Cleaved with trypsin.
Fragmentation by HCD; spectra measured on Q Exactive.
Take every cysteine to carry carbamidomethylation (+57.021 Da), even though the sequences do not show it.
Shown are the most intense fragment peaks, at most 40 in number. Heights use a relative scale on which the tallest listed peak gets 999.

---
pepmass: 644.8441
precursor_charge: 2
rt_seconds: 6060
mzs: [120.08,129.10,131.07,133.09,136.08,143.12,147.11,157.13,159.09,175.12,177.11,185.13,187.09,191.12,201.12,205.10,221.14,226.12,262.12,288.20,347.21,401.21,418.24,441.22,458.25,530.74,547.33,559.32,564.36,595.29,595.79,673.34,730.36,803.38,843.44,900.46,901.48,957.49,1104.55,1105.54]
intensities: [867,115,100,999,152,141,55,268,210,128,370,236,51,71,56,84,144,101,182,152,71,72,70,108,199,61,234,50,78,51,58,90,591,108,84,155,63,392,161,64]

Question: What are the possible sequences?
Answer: LAFGGIGSQPWR - secure

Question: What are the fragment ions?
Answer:
- 120.08: imm. F
- 157.13: a2
- 159.09: imm. W
- 175.12: y1
- 185.13: b2
- 205.10: FG internal
- 226.12: QP internal
- 262.12: FGG internal
- 441.22: y3-17
- 458.25: y3
- 559.32: b6
- 673.34: y5
- 730.36: y6
- 843.44: y7
- 957.49: y9
- 1104.55: y10

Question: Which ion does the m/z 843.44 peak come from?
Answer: At m/z 843.44: y7, corresponding to the last 7 residues (IGSQPWR), charge 1+.

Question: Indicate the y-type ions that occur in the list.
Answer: y1, y3, y5, y6, y7, y9 and y10.

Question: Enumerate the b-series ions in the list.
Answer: b2 and b6.

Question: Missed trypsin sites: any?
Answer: Zero missed sites.